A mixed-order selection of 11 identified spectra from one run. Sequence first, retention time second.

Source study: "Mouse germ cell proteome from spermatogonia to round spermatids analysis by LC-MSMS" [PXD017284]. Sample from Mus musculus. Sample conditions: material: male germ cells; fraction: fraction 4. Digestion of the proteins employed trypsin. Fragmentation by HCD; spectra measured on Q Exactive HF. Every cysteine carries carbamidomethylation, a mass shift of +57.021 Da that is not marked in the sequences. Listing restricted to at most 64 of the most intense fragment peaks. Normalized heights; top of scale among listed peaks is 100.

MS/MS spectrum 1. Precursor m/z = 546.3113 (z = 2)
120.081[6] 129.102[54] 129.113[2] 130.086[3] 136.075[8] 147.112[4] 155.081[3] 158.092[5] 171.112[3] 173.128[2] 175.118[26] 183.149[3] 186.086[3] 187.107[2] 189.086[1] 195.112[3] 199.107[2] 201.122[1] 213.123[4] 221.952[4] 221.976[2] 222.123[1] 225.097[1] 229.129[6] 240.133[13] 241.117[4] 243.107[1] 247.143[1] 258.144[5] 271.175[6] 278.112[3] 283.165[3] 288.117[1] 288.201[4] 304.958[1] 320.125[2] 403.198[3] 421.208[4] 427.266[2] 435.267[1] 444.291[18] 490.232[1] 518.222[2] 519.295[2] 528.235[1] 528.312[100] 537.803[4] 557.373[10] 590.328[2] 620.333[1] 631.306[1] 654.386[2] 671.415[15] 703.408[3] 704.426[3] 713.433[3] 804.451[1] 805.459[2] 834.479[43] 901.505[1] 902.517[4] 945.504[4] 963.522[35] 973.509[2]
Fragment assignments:
* 175.12 = y1+
* 288.20 = y2+
* 444.29 = y4+
* 557.37 = y5+
* 671.42 = y6+
* 834.48 = y7+
* 963.52 = y8+
* 258.14 = b2+
* 421.21 = b3+
* 158.09 = y1-NH3+
* 271.18 = y2-NH3+
* 427.27 = y4-NH3+
* 654.39 = y6-NH3+
* 945.50 = y8-H2O+
* 240.13 = b2-H2O+
* 241.12 = b2-NH3+
* 403.20 = b3-H2O+
* 518.22 = b4-NH3+
* 631.31 = b5-NH3+
* 537.80 = precursor-NH3++
* 171.11 = internal IG
* 278.11 = internal YN
* 129.11 = imm R
* 136.08 = imm Y
Proposed peptide: KEYNIGVLR (very strong)
Recorded at 39.0 min

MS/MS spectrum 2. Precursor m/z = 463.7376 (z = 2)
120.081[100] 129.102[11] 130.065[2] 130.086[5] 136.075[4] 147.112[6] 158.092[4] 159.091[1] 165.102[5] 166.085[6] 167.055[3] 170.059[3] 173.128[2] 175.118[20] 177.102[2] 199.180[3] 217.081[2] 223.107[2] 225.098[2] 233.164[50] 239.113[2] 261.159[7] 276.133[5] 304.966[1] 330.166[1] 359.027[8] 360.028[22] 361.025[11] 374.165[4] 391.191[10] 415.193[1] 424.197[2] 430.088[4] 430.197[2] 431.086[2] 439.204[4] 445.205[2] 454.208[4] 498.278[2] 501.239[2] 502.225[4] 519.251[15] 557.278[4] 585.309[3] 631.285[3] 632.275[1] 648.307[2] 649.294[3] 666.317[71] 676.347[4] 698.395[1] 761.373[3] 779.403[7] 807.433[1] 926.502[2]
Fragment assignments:
* 175.12 = y1+
* 391.19 = y3+
* 519.25 = y4+
* 666.32 = y5+
* 779.40 = y6+
* 261.16 = b2+
* 158.09 = y1-NH3+
* 374.17 = y3-NH3+
* 501.24 = y4-H2O+
* 502.23 = y4-NH3+
* 648.31 = y5-H2O+
* 649.29 = y5-NH3+
* 233.16 = a2+
* 217.08 = internal SE
* 276.13 = internal FQ
* 120.08 = imm F
Proposed peptide: FIFQSER (very strong)
Recorded at 44.5 min

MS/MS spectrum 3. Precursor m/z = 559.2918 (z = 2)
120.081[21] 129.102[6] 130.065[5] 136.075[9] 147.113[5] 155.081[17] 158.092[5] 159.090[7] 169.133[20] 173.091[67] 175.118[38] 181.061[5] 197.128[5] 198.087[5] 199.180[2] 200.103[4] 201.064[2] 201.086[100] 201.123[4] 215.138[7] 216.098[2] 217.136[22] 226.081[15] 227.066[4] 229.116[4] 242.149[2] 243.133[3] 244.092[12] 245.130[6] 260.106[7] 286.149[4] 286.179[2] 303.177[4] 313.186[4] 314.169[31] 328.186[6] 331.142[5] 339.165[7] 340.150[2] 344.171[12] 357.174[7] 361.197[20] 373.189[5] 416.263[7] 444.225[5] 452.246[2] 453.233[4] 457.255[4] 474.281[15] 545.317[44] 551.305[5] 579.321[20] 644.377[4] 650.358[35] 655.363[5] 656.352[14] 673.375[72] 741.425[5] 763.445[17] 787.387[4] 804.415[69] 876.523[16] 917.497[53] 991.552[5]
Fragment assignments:
* 175.12 = y1+
* 361.20 = y2+
* 474.28 = y3+
* 545.32 = y4+
* 673.38 = y5+
* 804.42 = y6+
* 917.50 = y7+
* 201.09 = b2+
* 314.17 = b3+
* 158.09 = y1-NH3+
* 344.17 = y2-NH3+
* 457.26 = y3-NH3+
* 656.35 = y5-NH3+
* 787.39 = y6-NH3+
* 173.09 = a2+
* 200.10 = internal QA
* 215.14 = internal EL-CO
* 217.14 = internal LM-CO
* 243.13 = internal EL
* 245.13 = internal LM
* 260.11 = internal MQ
* 313.19 = internal QAL
* 331.14 = internal MQA
* 373.19 = internal LMQ
* 444.23 = internal LMQA
* 159.09 = imm W
Proposed peptide: AELMQALWR (very strong)
Recorded at 72.9 min

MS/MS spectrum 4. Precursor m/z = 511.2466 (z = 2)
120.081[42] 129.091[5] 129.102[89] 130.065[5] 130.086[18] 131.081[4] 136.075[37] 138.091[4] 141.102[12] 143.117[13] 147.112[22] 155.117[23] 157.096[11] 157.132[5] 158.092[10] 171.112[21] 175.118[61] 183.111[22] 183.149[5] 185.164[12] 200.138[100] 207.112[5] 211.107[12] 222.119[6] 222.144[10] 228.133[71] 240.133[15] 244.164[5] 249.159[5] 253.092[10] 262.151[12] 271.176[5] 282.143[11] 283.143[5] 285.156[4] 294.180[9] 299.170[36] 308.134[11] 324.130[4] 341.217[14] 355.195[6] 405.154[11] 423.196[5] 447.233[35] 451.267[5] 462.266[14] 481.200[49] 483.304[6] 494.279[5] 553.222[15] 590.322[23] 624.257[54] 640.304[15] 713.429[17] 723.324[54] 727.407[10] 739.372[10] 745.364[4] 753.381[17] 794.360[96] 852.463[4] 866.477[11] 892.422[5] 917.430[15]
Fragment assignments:
* 175.12 = y1+
* 262.15 = y2+
* 553.22 = y4+
* 624.26 = y5+
* 723.32 = y6+
* 794.36 = y7+
* 228.13 = b2+
* 299.17 = b3+
* 158.09 = y1-NH3+
* 405.15 = y3-NH3+
* 211.11 = b2-NH3+
* 282.14 = b3-NH3+
* 451.27 = b5-H2O+
* 200.14 = a2+
* 271.18 = a3+
* 143.12 = internal AV-CO
* 171.11 = internal AV
Proposed peptide: NLAVAMCSR (very strong)
Recorded at 34.7 min

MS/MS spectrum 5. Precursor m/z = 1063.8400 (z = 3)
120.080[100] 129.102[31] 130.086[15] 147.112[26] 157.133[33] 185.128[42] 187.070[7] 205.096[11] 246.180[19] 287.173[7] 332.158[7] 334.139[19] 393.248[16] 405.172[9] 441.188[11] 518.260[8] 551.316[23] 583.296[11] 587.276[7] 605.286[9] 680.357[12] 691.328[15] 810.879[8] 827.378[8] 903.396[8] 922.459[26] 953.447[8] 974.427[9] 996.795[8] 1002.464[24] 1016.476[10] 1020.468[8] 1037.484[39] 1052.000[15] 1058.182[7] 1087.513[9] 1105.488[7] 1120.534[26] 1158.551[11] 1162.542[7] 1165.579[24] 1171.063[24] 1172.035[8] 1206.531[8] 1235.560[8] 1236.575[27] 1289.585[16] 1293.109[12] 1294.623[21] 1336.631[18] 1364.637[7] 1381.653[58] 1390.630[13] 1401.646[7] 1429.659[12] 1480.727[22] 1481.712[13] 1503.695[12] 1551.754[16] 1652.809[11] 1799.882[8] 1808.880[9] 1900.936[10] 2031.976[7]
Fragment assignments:
* 147.11 = y1+
* 246.18 = y2+
* 393.25 = y3+
* 551.32 = y5+
* 680.36 = y6+
* 922.46 = y8+
* 1037.48 = y9+
* 1165.58 = y10+
* 583.30 = y10++
* 1294.62 = y11+
* 1381.65 = y12+
* 691.33 = y12++
* 1480.73 = y13+
* 1551.75 = y14+
* 1652.81 = y15+
* 1799.88 = y16+
* 1900.94 = y17+
* 2031.98 = y18+
* 1016.48 = y18++
* 1052.00 = y19++
* 1120.53 = y20++
* 1171.06 = y21++
* 1236.58 = y22++
* 1293.11 = y23++
* 1336.63 = y24++
* 1429.66 = y26++
* 953.45 = y26+++
* 1002.46 = y27+++
* 185.13 = b2+
* 518.26 = b5+
* 605.29 = b6+
* 1087.51 = b10+
* 1158.55 = b11+
* 1289.59 = b12+
* 1390.63 = b13+
* 1808.88 = b17+
* 129.10 = y1-H2O+
* 130.09 = y1-NH3+
* 1020.47 = y9-NH3+
* 1364.64 = y12-NH3+
* 1162.54 = y21-NH3++
* 587.28 = b6-H2O+
* 810.88 = b15-H2O++
* 157.13 = a2+
* 1058.18 = precursor-NH3+++
* 187.07 = internal GE
* 205.10 = internal FG
* 334.14 = internal FGE
* 405.17 = internal AFGE
* 441.19 = internal MTHA
* 120.08 = imm F
Proposed peptide: LAFGESLMTHAMTFTAVSEKDNQEGTFVK (very strong)
Recorded at 78.4 min

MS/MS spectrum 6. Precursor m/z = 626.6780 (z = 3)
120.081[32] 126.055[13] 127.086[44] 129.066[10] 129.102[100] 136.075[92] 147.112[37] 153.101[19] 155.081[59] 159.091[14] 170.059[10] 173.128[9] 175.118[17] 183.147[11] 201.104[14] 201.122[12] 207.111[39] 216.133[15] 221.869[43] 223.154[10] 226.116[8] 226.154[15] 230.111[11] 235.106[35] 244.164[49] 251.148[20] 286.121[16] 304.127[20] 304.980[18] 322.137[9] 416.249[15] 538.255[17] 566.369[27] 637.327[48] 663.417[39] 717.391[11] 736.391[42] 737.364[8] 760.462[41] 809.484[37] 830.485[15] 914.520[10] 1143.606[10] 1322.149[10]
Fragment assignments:
* 147.11 = y1+
* 244.16 = y2+
* 566.37 = y5+
* 663.42 = y6+
* 760.46 = y7+
* 251.15 = b2+
* 538.26 = b5+
* 637.33 = b6+
* 736.39 = b7+
* 129.10 = y1-H2O+
* 226.15 = y2-H2O+
* 223.15 = a2+
* 286.12 = internal PMG
Proposed peptide: HISAEVVPMGPPPPPKPK (very strong)
Recorded at 41.4 min

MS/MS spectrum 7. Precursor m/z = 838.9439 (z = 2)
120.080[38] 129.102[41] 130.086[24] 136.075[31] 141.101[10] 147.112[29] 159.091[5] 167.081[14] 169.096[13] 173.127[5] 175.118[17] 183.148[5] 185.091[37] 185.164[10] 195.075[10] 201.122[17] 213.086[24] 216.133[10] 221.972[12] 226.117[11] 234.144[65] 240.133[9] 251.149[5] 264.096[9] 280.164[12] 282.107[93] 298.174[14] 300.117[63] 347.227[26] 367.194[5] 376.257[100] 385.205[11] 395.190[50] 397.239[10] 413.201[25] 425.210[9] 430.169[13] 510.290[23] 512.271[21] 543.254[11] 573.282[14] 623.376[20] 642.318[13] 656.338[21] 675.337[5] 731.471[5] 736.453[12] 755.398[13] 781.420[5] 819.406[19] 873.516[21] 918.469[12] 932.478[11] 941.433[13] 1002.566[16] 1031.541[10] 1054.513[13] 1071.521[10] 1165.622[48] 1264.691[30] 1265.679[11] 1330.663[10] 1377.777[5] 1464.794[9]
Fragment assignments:
* 147.11 = y1+
* 234.14 = y2+
* 347.23 = y3+
* 510.29 = y4+
* 623.38 = y5+
* 736.45 = y6+
* 873.52 = y7+
* 1002.57 = y8+
* 1165.62 = y9+
* 1264.69 = y10+
* 1377.78 = y11+
* 1464.79 = y12+
* 213.09 = b2+
* 300.12 = b3+
* 413.20 = b4+
* 512.27 = b5+
* 675.34 = b6+
* 941.43 = b8+
* 1054.51 = b9+
* 1330.66 = b11+
* 129.10 = y1-H2O+
* 130.09 = y1-NH3+
* 216.13 = y2-H2O+
* 195.08 = b2-H2O+
* 282.11 = b3-H2O+
* 395.19 = b4-H2O+
* 185.09 = a2+
* 385.21 = a4+
* 173.13 = internal SL-CO
* 201.12 = internal SL
* 251.15 = internal HL
* 280.16 = internal PSL-H2O
* 298.17 = internal PSL
* 430.17 = internal YEH
* 543.25 = internal YEHL
* 136.08 = imm Y
Proposed peptide: DPSLVYEHLLYLSK (very strong)
Recorded at 77.6 min

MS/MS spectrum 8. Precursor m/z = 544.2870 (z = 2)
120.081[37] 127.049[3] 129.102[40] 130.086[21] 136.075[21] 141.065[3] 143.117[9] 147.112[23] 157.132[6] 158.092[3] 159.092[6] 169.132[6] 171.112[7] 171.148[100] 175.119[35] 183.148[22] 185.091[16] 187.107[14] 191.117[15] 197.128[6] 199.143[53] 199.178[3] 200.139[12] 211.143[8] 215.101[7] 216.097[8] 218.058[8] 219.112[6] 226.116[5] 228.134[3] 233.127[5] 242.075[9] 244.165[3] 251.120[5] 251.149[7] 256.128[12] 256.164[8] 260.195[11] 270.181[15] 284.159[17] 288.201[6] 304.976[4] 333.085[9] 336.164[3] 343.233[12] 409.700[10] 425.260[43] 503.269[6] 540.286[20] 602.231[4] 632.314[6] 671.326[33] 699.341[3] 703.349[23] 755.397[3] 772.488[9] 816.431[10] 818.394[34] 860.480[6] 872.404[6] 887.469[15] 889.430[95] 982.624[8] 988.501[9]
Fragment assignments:
* 175.12 = y1+
* 288.20 = y2+
* 425.26 = y3+
* 540.29 = y4+
* 671.33 = y5+
* 336.16 = y5++
* 818.39 = y6+
* 409.70 = y6++
* 889.43 = y7+
* 988.50 = y8+
* 199.14 = b2+
* 270.18 = b3+
* 158.09 = y1-NH3+
* 872.40 = y7-NH3+
* 171.15 = a2+
* 143.12 = internal VA-CO
* 171.11 = internal VA
* 191.12 = internal AF-CO
* 219.11 = internal AF
* 251.15 = internal HI
* 120.08 = imm F
Proposed peptide: VVAFMDHIR (very strong)
Recorded at 48.2 min

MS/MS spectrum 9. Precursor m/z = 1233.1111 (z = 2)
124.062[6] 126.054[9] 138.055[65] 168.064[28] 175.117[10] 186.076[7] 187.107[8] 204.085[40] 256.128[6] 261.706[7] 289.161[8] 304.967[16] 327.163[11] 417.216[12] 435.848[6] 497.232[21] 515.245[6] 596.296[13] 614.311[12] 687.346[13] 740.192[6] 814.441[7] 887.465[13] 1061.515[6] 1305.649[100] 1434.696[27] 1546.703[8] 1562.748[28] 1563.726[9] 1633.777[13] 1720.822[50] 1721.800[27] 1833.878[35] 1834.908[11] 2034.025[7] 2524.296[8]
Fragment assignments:
* 175.12 = y1+
* 289.16 = y2+
* 417.22 = y3+
* 687.35 = y6+
* 887.47 = y8+
* 1061.52 = y10+
* 1305.65 = y12+
* 1434.70 = y13+
* 1562.75 = y14+
* 1633.78 = y15+
* 1720.82 = y16+
* 1833.88 = y17+
* 2034.03 = y19+
* 187.11 = b2+
* 256.13 = b3-H2O+
* 327.16 = b4-H2O+
* 515.25 = b6-H2O+
* 614.31 = b7-H2O+
* 814.44 = b9-H2O+
Proposed peptide: SVSASTVLSAQEPFSSSLGNVQNR (very strong)
Recorded at 69.9 min

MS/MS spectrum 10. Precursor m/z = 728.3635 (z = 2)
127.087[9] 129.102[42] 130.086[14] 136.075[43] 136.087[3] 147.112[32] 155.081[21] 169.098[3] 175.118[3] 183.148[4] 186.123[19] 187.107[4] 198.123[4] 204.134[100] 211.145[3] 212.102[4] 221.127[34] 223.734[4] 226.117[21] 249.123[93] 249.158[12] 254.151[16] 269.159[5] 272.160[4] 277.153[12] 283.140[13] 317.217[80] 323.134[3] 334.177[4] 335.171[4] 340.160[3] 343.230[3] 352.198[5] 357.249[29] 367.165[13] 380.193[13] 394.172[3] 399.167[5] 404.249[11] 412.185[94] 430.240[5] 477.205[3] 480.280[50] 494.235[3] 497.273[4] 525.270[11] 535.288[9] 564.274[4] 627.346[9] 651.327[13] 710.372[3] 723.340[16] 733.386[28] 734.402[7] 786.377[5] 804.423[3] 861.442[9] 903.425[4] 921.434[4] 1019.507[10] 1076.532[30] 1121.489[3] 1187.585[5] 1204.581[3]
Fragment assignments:
* 147.11 = y1+
* 204.13 = y2+
* 317.22 = y3+
* 404.25 = y4+
* 535.29 = y5+
* 733.39 = y7+
* 804.42 = y8+
* 861.44 = y9+
* 1019.51 = y11+
* 1076.53 = y12+
* 1204.58 = y13+
* 651.33 = y14++
* 155.08 = b2+
* 380.19 = b4+
* 494.24 = b6+
* 723.34 = b9+
* 921.43 = b11+
* 129.10 = y1-H2O+
* 130.09 = y1-NH3+
* 186.12 = y2-H2O+
* 187.11 = y2-NH3+
* 1187.59 = y13-NH3+
* 477.21 = b6-NH3+
* 903.43 = b11-H2O+
* 1121.49 = b13-H2O+
* 127.09 = a2+
* 352.20 = a4+
* 169.10 = internal AP
* 198.12 = internal PQ-CO
* 226.12 = internal PQ
* 283.14 = internal GPQ
* 340.16 = internal GPQG
Proposed peptide: PGPQGGTGAPTMSLGK (very strong)
Recorded at 37.8 min

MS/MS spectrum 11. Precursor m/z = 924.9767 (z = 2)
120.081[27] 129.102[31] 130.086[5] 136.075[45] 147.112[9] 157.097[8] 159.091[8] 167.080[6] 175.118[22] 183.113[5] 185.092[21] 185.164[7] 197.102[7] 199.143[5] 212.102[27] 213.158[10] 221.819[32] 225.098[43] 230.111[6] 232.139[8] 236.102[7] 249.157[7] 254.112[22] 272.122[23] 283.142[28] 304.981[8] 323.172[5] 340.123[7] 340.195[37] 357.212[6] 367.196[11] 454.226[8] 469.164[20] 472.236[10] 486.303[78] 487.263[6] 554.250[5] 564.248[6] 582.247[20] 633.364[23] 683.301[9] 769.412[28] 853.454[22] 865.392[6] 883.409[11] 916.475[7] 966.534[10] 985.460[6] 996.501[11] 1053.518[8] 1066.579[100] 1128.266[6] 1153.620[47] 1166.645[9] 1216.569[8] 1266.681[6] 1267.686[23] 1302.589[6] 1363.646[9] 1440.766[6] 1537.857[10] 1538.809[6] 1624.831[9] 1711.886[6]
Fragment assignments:
* 147.11 = y1+
* 486.30 = y4+
* 633.36 = y5+
* 853.45 = y7+
* 966.53 = y8+
* 1166.65 = y10+
* 1267.69 = y11+
* 1624.83 = y14+
* 1711.89 = y15+
* 225.10 = b2+
* 340.12 = b3+
* 469.16 = b4+
* 582.25 = b5+
* 683.30 = b6+
* 883.41 = b8+
* 996.50 = b9+
* 1053.52 = b10+
* 1216.57 = b11+
* 1363.65 = b12+
* 129.10 = y1-H2O+
* 130.09 = y1-NH3+
* 564.25 = b5-H2O+
* 865.39 = b8-H2O+
* 197.10 = a2+
* 554.25 = a5+
* 916.48 = precursor-NH3++
* 212.10 = internal PN
* 340.20 = internal PNK
* 487.26 = internal FPNK
* 120.08 = imm F
* 136.08 = imm Y
Proposed peptide: HSDELTSLLGYFPNKK (very strong)
Recorded at 72.1 min